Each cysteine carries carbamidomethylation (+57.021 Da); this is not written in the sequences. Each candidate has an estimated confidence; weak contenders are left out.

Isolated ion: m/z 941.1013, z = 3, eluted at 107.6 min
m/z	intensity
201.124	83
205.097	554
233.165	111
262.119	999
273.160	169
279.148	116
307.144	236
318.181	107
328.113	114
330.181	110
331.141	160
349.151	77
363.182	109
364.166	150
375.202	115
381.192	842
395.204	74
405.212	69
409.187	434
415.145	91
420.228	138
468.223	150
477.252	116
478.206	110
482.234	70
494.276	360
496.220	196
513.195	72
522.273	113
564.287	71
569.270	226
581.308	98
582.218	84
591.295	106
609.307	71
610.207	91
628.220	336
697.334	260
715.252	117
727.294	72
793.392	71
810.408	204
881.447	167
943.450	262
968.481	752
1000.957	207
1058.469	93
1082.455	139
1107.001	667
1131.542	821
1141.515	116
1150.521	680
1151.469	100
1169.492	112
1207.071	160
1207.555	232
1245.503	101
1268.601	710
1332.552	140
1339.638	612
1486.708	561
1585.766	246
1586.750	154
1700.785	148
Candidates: {"GFGFISPDDGGADVFAHYSAIQSSGYR": "near certain"}
PTMs: none; Elemental formula: C127H177N33O41; Mass error: +1.5 ppm; Bonds covered: 21 of 26; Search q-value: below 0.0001; Neutral mass: 2820.282 Da
Fragment ions: b(3)+ 262.12 | a(4)+ 381.19 | y(10)+ 1131.54 | y(9)+ 968.48 | y(11)+ 1268.60 | y(22)++ 1150.52 | y(21)++ 1107.00 | y(12)+ 1339.64 | y(13)+ 1486.71 | b(2)+ 205.10 | b(4)+ 409.19 | a(5)+ 494.28 | y(18)++ 943.45 | y(6)+ 697.33 | y(14)+ 1585.77 | y(5)+ 569.27 | y(19)++ 1000.96 | y(7)+ 810.41 | y(8)+ 881.45 | y(23)++ 1207.07 | y(15)+ 1700.79 | y(22)-H2O++ 1141.52 | PDD internal 328.11 | b(5)+ 522.27 | GFI internal 318.18 | b(6)-H2O+ 591.30 | a(6)+ 581.31 | y(20)++ 1058.47 | SPDD internal 415.15 | IS internal 201.12 | y(3)+ 395.20 | PDDGGA internal 513.20 | b(6)+ 609.31 | y(14)++ 793.39 | y(4)+ 482.23 | GFIS internal 405.21

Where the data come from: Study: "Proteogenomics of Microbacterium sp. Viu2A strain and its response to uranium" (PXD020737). In terms of species, the sample is from Microbacterium sp. Experimental condition: strain: Viu2A. Digestion protease: trypsin. Instrument for these spectra: Q Exactive HF.